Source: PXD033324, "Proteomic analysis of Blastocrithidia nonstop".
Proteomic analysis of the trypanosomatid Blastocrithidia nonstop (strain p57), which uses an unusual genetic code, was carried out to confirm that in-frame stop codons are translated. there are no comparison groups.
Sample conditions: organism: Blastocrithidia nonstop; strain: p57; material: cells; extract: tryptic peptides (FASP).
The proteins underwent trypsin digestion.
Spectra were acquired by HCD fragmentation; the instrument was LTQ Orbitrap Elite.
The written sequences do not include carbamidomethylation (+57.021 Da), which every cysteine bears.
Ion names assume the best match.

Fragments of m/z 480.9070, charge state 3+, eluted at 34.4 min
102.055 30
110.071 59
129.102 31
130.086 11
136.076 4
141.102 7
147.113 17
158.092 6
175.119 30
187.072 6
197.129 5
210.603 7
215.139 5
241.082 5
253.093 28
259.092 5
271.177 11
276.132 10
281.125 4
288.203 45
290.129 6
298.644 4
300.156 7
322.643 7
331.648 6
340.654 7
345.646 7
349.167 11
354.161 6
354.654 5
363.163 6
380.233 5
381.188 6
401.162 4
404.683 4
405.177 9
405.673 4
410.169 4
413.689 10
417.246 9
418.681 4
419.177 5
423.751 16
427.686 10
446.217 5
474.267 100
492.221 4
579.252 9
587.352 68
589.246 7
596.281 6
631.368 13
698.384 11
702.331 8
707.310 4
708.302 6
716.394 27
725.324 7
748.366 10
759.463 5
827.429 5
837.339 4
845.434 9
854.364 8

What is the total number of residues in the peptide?
Residue count: 12.

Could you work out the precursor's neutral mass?
Mass (neutral) 1439.699 Da, computed as (m/z − 1.00728) × 3.

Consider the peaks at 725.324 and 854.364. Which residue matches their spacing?
The distance between the peaks is 129.040, which fits the residue mass of glutamate (E), 129.043.

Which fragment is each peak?
175.119: y1, 288.203: y2, 474.267: y4, 587.352: y5, 716.394: y6, 845.434: y7, 253.093: b2, 381.188: b3, 596.281: b5, 298.644: b5++, 725.324: b6, 363.163: b6++, 854.364: b7, 427.686: b7++, 158.092: y1-NH3, 271.177: y2-NH3, 698.384: y6-H2O, 827.429: y7-H2O, 579.252: b5-NH3, 290.129: b5-NH3++, 707.310: b6-H2O, 708.302: b6-NH3, 354.161: b6-H2O++, 354.654: b6-NH3++, 837.339: b7-NH3, 418.681: b7-H2O++, 419.177: b7-NH3++, 187.072: int(AD), 241.082: int(EE-H2O), 259.092: int(EE), 300.156: int(LAD), 102.055: imm E, 110.071: imm H

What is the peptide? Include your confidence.
- HDKTNEELADLR (confident, 99%)

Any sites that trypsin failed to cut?
1 missed: after K3.

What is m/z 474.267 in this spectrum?
Peak m/z 474.267 -> y4: the last 4 residues (ADLR), charge 1+.

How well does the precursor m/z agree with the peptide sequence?
We calculate m/z 480.9074, so the error is -0.9 ppm.